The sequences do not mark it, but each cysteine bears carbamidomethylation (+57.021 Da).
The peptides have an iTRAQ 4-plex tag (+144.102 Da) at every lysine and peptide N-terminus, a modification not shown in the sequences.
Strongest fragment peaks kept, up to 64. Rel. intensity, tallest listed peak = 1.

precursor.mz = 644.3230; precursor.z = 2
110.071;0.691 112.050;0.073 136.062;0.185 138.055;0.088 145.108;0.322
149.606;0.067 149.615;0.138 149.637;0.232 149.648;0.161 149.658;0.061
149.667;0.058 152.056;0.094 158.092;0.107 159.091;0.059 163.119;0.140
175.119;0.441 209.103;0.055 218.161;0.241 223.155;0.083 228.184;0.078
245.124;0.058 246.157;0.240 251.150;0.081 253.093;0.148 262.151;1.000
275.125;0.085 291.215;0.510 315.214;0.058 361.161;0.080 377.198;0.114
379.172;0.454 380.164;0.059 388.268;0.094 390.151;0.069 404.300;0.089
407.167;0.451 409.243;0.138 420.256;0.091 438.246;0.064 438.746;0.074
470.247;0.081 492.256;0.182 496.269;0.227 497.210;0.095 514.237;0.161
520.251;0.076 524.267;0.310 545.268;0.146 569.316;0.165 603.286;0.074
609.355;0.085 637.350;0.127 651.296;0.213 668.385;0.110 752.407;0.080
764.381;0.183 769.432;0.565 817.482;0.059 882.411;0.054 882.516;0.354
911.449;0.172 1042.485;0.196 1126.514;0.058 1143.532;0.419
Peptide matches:
1. TMFLHHN[Deamidated]SR - 0.95
Mods: deamidation on N7
Elemental formula: C53[13C]3H86N17[15N]O15S
Precursor error: +0.2 ppm
Explained intensity: 44%
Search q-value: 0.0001
Source protein: Disintegrin and metalloproteinase domain-containing protein 7 (Adam7, O35227)
Organism: Mus musculus
Neutral mass: 1286.631 Da
Peak labels: 110.071 [immonium H], 145.108 [whole tag], 158.092 [y1-NH3], 175.119 [y1], 218.161 [a1], 245.124 [y2-NH3], 246.157 [b1], 262.151 [y2], 377.198 [b2], 390.151 [internal HHN[Deamidated]], 496.269 [a3], 497.210 [y4-NH3], 514.237 [y4], 524.267 [b3], 609.355 [a4], 637.350 [b4], 651.296 [y5], 764.381 [y6], 911.449 [y7], 1042.485 [y8]

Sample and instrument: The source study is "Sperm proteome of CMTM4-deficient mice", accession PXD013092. In terms of species, the sample is from Mus musculus. Conditions of this sample: material: sperm; itraq mix: Cmtm4 knockout and wild type. The protein sample was treated with trypsin for digestion. Mass spectrometer used: Q Exactive.